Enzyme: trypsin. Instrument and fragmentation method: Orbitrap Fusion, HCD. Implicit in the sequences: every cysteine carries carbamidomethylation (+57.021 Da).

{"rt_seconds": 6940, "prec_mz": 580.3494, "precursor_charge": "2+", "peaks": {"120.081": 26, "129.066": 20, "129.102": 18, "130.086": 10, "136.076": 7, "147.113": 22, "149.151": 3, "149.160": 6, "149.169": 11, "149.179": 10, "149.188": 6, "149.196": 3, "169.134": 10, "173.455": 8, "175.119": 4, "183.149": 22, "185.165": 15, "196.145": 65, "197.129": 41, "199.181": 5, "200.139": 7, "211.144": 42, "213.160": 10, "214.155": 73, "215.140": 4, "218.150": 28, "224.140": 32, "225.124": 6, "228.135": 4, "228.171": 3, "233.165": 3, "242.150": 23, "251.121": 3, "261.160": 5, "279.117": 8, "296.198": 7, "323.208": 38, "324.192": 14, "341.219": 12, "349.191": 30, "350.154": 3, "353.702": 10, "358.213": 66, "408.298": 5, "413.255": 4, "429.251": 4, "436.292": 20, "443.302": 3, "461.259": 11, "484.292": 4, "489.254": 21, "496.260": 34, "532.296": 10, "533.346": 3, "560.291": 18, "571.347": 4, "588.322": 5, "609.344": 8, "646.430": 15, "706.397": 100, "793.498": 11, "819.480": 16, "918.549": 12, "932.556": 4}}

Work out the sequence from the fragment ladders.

Neutral mass 1158.684 Da (precursor m/z 580.3494, 2+).

The y-ion series, read from the C-terminus, with a start of 19.018 (water plus a proton):
y1 147.113: +128.095 = K
y2 218.150: +71.037 = A
y3 349.191: +131.041 = M
y4 496.260: +147.069 = F
y5 609.344: +113.084 = L/I
y6 706.397: +97.053 = P
y7 819.480: +113.083 = L/I
y8 918.549: +99.069 = V
Interval from the last y ion to the full peptide (MH+): 241.14 = a gap that could be L/I + Q

b ladder as read from the N-terminus, with a proton (1.007) as the base:
b2 242.150: +241.143 = a gap that could be L/I + Q
b3 341.219: +99.069 = V

Putting the steps together: [241.143]VLPLFMAK. This is not a full sequence. L is written for L/I.

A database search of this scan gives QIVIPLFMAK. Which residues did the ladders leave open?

- QI: calculated 241.143, observed 241.143
Calculated mass 1158.683 Da; observed 1158.684 Da.

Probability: 0.99
Ion assignments:
706.397	y6
214.155	a2
358.213	internal-PLF
211.144	internal-IP
323.208	b3-H2O
496.260	y4
224.140	b2-H2O
349.191	y3
218.150	y2
120.081	imm. F
242.150	b2
147.113	y1
183.149	internal-IP-CO
489.254	internal-PLFM
436.292	b4-H2O
129.102	y1-H2O
560.291	internal-PLFMA
819.480	y7
646.430	b6-H2O
185.165	internal-IV-CO
324.192	b3-NH3
918.549	y8
341.219	b3
793.498	b7-H2O
130.086	y1-NH3
213.160	internal-IV
353.702	y6++
609.344	y5
279.117	internal-FM
200.139	y2-H2O
225.124	b2-NH3
261.160	internal-LF
571.347	precursor-H2O++
233.165	internal-LF-CO
251.121	internal-FM-CO
533.346	b5-H2O
350.154	internal-FMA